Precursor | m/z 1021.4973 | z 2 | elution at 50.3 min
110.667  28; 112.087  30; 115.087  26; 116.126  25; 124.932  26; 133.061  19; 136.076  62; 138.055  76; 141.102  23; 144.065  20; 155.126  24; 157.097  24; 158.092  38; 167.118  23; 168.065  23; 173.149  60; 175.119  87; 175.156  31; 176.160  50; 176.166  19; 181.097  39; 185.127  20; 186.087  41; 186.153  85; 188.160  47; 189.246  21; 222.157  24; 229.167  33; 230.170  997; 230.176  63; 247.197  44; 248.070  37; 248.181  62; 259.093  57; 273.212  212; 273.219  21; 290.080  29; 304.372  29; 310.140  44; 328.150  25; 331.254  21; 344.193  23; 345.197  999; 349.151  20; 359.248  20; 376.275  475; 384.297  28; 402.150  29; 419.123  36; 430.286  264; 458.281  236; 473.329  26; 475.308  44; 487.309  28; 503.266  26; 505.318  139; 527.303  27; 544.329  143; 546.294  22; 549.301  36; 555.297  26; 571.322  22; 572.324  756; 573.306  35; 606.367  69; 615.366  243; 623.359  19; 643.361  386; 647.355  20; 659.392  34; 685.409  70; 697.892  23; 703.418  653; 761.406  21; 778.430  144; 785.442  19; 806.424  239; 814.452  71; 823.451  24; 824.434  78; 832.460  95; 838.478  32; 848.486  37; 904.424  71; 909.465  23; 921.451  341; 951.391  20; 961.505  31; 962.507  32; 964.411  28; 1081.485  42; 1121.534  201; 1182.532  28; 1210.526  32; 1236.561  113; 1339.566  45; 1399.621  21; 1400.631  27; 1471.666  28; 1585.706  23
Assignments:
136.076,Imm-Y
158.092,NA-CO internal
186.087,NA internal
230.170,intact tag
259.093,EE internal
290.080,C[Carbamidomethyl]E internal
310.140,EPT-H2O internal
328.150,EPT internal
345.197,b1
349.151,NAY internal
359.248,y1-NH3
376.275,y1
419.123,C[Carbamidomethyl]EE internal
430.286,a2
458.281,b2
487.309,y2-H2O
505.318,y2
544.329,a3
555.297,b3-NH3
572.324,b3
606.367,y3
615.366,a4
643.361,b4
685.409,y4-H2O
703.418,y4
778.430,a5
806.424,b5
814.452,y5-H2O
832.460,y5
904.424,b6-NH3
921.451,b6
961.505,y6
962.507,y6 M+1
1081.485,b7
1121.534,y7
1182.532,a8
1210.526,b8
1236.561,y8
1339.566,b9
1399.621,y9
1400.631,y9 M+1
Match: [TMT6plex]-DINAYN[Deamidated]C[Carbamidomethyl]EEPTEK[TMT6plex] - 99%
Precursor error: +4.1 ppm; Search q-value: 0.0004; Organism: Homo sapiens; Order not fixed by the main ion series: none

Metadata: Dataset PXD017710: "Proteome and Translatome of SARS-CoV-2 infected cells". Derived from Homo sapiens. Recorded for this sample: run type: fraction series; material: cells; fraction: 1. Digestion enzyme: trypsin. Instrument and fragmentation method: Q Exactive HF, HCD.